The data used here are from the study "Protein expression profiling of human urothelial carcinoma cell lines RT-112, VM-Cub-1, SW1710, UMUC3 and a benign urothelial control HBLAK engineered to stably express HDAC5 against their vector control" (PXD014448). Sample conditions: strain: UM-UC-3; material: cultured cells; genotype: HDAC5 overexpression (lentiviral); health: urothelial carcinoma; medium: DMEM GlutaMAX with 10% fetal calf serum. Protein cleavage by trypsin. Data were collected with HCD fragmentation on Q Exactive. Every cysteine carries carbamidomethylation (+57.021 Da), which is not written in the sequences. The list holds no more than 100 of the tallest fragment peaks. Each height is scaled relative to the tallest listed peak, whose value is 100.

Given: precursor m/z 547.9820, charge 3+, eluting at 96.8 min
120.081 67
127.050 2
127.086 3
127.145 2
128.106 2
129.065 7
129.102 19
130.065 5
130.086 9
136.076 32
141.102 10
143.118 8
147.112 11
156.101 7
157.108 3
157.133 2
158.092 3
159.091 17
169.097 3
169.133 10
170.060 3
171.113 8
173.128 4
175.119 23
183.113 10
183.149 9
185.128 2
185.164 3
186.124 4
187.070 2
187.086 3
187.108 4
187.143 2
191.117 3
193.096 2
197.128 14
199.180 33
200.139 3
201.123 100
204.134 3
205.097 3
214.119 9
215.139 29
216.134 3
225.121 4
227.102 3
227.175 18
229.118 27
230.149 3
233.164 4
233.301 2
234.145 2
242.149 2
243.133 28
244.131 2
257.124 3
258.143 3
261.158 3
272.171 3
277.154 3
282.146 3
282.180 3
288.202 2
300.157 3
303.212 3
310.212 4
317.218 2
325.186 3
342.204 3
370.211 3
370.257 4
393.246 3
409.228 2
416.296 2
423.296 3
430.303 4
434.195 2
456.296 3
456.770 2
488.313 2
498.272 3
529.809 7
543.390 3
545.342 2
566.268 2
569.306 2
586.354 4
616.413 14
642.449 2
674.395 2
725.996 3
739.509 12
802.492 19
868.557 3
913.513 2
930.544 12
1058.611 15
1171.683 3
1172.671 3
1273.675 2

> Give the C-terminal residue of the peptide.
K = lysine.

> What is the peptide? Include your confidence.
DILEIGAQWSILRK
Estimated probability: 99%
Other candidates: nothing close

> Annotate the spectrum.
| m/z | ion |
|---|---|
| 129.102 | y1-H2O |
| 130.086 | y1-NH3 |
| 147.112 | y1 |
| 159.091 | W immonium |
| 200.139 | y3-NH3++ |
| 201.123 | a2 |
| 229.118 | b2 |
| 242.149 | int. IGA |
| 257.124 | int. GAQ |
| 282.146 | int. EIG-H2O |
| 300.157 | int. EIG |
| 303.212 | y2 |
| 342.204 | b3 |
| 416.296 | y3 |
| 456.770 | y7-H2O++ |
| 529.809 | y9++ |
| 586.354 | y10++ |
| 616.413 | y5 |
| 802.492 | y6 |
| 913.513 | y7-NH3 |
| 930.544 | y7 |
| 1058.611 | y9 |
| 1171.683 | y10 |

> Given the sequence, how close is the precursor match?
The m/z should be 547.9823 in theory, so the error is -0.5 ppm.

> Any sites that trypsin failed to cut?
Yes: after R13 (1 in all).

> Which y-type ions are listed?
y1, y2, y3, y5, y6, y7, y9 and y10.